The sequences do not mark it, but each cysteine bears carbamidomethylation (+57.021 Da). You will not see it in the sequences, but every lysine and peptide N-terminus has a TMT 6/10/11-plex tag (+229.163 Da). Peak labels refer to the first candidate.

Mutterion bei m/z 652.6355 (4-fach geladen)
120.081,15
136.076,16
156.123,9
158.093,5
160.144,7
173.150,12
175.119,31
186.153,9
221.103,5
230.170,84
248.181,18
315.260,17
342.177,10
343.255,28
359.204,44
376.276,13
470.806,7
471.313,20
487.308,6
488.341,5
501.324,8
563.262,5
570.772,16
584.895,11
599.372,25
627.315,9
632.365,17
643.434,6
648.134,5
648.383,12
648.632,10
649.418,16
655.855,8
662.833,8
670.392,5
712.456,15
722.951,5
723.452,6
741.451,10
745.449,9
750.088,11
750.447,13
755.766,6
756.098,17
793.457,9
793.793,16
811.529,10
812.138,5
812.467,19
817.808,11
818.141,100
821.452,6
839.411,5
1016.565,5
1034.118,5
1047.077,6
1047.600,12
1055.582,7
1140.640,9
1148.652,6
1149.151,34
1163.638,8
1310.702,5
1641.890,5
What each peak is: 175.119 -> y1+ +R, 359.204 -> y3+ +PS, 1016.565 -> y7+, 1163.638 -> y8+ +F, 1310.702 -> y9+ +F, 655.855 -> y9++, 670.392 -> y13+++, 755.766 -> y15+++ +QQ, 343.255 -> b1+ +I, 471.313 -> b2+ +Q, 599.372 -> b3+ +Q, 712.456 -> b4+ +L, 811.529 -> b5+ +V, 584.895 -> b6++ +K, 649.418 -> b7++ +E, 722.951 -> b8++ +F, 750.447 -> b13+++, 158.093 -> y1-NH3+, 342.177 -> y3-NH3+, 315.260 -> a1+, 648.134 -> p-H2O++++, 648.383 -> p-NH3++++, 120.081 -> Imm-F, 230.170 -> cleaved tag, 648.632 -> p-NH3++++ isotope, 723.452 -> b8++ isotope, 756.098 -> y15+++ isotope
Top candidate: IQQLVKEFFNGKEPSR (0.99)
Calculated mass: 2606.5153 Da | Bonds covered: 11 of 15 | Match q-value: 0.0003 | From protein: Endoplasmic reticulum chaperone BiP (HSPA5, P11021) | Order taken from the database: N10-E13, P14-S15

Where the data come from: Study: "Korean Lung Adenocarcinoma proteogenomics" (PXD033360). The sample comes from Homo sapiens. Sample details: material: lung tissue; clinical group: never-smoker lung adenocarcinoma without EGFR or ALK alteration; extract: tryptic peptides, high-pH reversed-phase fraction, global proteome; fraction: 11. Peptides were generated by digestion with trypsin. Note that the data were acquired on Q Exactive with HCD fragmentation.